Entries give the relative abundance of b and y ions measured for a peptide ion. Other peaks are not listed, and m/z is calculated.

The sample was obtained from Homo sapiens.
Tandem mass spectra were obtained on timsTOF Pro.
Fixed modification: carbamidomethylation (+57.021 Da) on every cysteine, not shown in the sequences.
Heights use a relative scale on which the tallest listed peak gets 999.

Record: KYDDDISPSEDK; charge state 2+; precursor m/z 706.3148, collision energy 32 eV
MZ 262.14 INT 999 [y2+] / MZ 292.17 INT 909 [b2+] / MZ 837.36 INT 869 [b7+] / MZ 662.30 INT 849 [y6+] /
MZ 407.19 INT 839 [b3+] / MZ 775.38 INT 749 [y7+] / MZ 1283.53 INT 609 [y11+] / MZ 575.27 INT 470 [y5+] /
MZ 1120.46 INT 470 [y10+] / MZ 1150.49 INT 450 [b10+] / MZ 750.33 INT 440 [b6+] / MZ 1005.44 INT 370 [y9+]

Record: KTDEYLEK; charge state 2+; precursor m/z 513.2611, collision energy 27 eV
MZ 474.22 INT 999 [b4+] / MZ 276.16 INT 870 [y2+] / MZ 750.37 INT 823 [b6+] / MZ 552.30 INT 811 [y4+] /
MZ 796.37 INT 764 [y6+] / MZ 879.41 INT 764 [b7+] / MZ 389.24 INT 729 [y3+] / MZ 637.28 INT 611 [b5+] /
MZ 897.42 INT 564 [y7+] / MZ 681.35 INT 505 [y5+]

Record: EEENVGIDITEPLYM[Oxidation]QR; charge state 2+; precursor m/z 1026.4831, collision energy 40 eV
MZ 601.25 INT 999 [b5+] / MZ 999.46 INT 815 [b9+] / MZ 952.46 INT 626 [y7+] / MZ 388.14 INT 451 [b3+] /
MZ 303.18 INT 447 [y2+] / MZ 502.18 INT 428 [b4+] / MZ 823.41 INT 410 [y6+] / MZ 613.28 INT 354 [y4+] /
MZ 1229.55 INT 345 [b11+] / MZ 450.21 INT 336 [y3+] / MZ 771.35 INT 313 [b7+] / MZ 1394.70 INT 290 [y11+] /
MZ 658.27 INT 276 [b6+] / MZ 886.38 INT 244 [b8+] / MZ 1053.50 INT 212 [y8+] / MZ 1166.59 INT 184 [y9+] /
MZ 1281.61 INT 184 [y10+] / MZ 1451.72 INT 101 [y12+] / MZ 1100.51 INT 41 [b10+]

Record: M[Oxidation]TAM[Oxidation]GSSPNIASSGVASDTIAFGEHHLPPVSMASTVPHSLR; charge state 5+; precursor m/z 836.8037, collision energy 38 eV
MZ 809.46 INT 999 [y7+] / MZ 739.89 INT 780 [y14++] / MZ 1093.47 INT 649 [b11+] / MZ 320.13 INT 532 [b3+] /
MZ 1135.58 INT 518 [y21++] / MZ 609.35 INT 481 [y5+] / MZ 698.25 INT 445 [b7+] / MZ 967.53 INT 387 [y9+] /
MZ 909.34 INT 335 [b9+]

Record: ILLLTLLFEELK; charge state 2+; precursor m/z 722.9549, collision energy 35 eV
MZ 453.34 INT 999 [b4+] / MZ 1105.65 INT 916 [y9+] / MZ 554.39 INT 868 [b5+] / MZ 1218.73 INT 797 [y10+] /
MZ 992.57 INT 761 [y8+] / MZ 665.35 INT 619 [y5+] / MZ 778.43 INT 583 [y6+]

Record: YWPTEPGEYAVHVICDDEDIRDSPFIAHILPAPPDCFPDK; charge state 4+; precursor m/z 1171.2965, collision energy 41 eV
MZ 1496.66 INT 999 [b25++] / MZ 1011.51 INT 579 [y18++] / MZ 1143.51 INT 538 [y10+] / MZ 677.29 INT 497 [b5+] /
MZ 350.15 INT 467 [b2+] / MZ 1256.60 INT 450 [y11+] / MZ 975.42 INT 397 [y8+] / MZ 548.25 INT 321 [b4+]

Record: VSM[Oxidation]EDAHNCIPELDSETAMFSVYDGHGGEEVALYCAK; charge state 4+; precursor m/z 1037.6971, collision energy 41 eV
MZ 1066.97 INT 999 [y19++] / MZ 635.76 INT 861 [b11++] / MZ 756.83 INT 530 [b13++] / MZ 927.92 INT 465 [y17++] /
MZ 834.87 INT 453 [y15++] / MZ 587.24 INT 384 [b10++] / MZ 700.28 INT 380 [b12++] / MZ 922.38 INT 352 [b16++] /
MZ 972.90 INT 352 [b17++] / MZ 857.86 INT 340 [b15++] / MZ 1082.52 INT 340 [y9+] / MZ 884.40 INT 311 [y16++] /
MZ 814.34 INT 299 [b14++] / MZ 1153.02 INT 287 [y21++] / MZ 530.69 INT 275 [b9++] / MZ 1173.47 INT 267 [b10+] /
MZ 725.37 INT 255 [y6+] / MZ 1261.05 INT 210 [y23++] / MZ 1488.16 INT 202 [y27++] / MZ 1102.49 INT 186 [y20++] /
MZ 786.31 INT 170 [b7+] / MZ 1333.62 INT 170 [y12+] / MZ 541.24 INT 158 [y4+] / MZ 578.21 INT 105 [b5+] /
MZ 1060.38 INT 36 [b9+]